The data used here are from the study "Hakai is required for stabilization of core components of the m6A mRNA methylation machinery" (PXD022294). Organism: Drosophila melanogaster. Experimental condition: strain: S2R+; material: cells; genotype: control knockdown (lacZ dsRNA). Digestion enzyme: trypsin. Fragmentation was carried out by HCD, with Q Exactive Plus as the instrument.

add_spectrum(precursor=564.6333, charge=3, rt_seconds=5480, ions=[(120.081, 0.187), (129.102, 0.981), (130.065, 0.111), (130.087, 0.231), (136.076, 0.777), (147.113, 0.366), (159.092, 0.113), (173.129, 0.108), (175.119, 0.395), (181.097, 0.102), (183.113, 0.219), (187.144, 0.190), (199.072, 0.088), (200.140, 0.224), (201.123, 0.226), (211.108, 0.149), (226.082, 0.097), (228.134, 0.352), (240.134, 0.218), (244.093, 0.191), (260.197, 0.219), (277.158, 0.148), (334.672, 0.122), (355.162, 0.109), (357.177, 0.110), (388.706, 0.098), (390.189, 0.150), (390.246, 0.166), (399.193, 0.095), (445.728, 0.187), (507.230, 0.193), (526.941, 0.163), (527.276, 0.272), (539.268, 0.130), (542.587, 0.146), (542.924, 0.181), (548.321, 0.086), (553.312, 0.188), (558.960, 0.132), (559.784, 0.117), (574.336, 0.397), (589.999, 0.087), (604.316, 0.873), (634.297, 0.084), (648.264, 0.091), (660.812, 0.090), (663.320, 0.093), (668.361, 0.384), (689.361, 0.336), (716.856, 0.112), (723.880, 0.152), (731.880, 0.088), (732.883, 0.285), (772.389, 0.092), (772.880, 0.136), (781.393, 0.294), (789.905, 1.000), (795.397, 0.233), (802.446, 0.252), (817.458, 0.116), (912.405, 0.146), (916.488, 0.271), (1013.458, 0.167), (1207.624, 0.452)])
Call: INEKPGHNIDWQLK
Confidence: 99%
Molecular formula: C76H118N22O22
Monoisotopic mass: 1690.8791 Da
Error: -0.6 ppm
Share of listed intensity explained: 61%
Protein's organism: Drosophila melanogaster
Fragment matches:
m/z 789.905: y13++
m/z 129.102: y1-H2O
m/z 604.316: y10++
m/z 1207.624: y10
m/z 574.336: y4
m/z 668.361: y11++
m/z 147.113: y1
m/z 228.134: b2
m/z 689.361: y5
m/z 781.393: y13-NH3++
m/z 732.883: y12++
m/z 527.276: y8++
m/z 916.488: y7
m/z 802.446: y6
m/z 130.087: y1-NH3
m/z 200.140: a2
m/z 260.197: y2
m/z 244.093: NE internal
m/z 445.728: b8++
m/z 526.941: y13+++
m/z 723.880: y12-H2O++
m/z 211.108: b2-NH3
m/z 558.960: p-NH3+++
m/z 559.784: b10++
m/z 159.092: immonium W
m/z 716.856: b12++
m/z 357.177: b3
m/z 388.706: b7++
m/z 226.082: NE-H2O internal
m/z 634.297: PGHNID internal